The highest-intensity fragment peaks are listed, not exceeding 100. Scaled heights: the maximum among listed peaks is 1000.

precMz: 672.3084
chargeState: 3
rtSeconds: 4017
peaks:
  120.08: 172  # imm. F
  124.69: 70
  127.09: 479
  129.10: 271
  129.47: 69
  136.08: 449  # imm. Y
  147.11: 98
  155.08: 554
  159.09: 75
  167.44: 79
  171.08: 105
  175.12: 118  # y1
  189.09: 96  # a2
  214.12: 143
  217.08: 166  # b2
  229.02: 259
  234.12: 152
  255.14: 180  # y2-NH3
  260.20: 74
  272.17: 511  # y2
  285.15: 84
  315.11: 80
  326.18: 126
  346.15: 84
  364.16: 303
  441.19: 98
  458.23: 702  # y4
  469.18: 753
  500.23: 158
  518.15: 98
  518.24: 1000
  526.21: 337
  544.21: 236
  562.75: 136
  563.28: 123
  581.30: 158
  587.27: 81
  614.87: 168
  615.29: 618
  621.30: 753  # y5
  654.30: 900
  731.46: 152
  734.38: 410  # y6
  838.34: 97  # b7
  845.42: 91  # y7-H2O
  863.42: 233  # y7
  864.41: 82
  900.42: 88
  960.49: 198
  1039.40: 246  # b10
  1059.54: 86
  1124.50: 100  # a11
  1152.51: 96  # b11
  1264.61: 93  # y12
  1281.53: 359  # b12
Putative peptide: TDSFYHSSGGLELYGEPR (prob. 99%)
Modified residues: none
Elemental formula: C89H127N23O31
Calculated monoisotopic mass: 2013.9068 Da
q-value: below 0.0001
Measured neutral mass: 2013.903 Da

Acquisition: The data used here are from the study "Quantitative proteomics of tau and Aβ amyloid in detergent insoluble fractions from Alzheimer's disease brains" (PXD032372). The sample was sourced from Homo sapiens. Recorded for this sample: material: frontal cortex; clinical group: Alzheimer's disease. The protein sample was treated with trypsin for digestion. Acquisition: HCD on Orbitrap Eclipse.